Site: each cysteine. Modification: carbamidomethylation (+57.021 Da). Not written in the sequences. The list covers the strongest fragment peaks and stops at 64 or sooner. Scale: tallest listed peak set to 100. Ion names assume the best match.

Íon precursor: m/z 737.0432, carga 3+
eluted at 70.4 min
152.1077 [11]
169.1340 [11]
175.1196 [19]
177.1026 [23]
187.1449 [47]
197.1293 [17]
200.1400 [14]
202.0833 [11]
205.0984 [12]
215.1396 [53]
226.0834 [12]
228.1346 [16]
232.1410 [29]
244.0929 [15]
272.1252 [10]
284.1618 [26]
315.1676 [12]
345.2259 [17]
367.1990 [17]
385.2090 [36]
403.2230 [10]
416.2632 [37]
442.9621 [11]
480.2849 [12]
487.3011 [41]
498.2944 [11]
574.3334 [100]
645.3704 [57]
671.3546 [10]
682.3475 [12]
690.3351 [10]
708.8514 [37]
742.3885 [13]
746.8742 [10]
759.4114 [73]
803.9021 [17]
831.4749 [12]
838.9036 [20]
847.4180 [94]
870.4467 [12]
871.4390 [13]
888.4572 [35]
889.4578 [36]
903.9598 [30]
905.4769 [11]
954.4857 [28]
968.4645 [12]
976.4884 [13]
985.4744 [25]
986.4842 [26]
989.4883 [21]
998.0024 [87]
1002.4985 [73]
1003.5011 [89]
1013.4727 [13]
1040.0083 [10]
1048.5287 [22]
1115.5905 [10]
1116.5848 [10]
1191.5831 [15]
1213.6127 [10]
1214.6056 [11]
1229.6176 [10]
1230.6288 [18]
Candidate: not identified
Measured neutral mass: 2208.108 Da

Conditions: Proteins were cut into peptides with trypsin. Instrument: Q Exactive; fragmentation: HCD.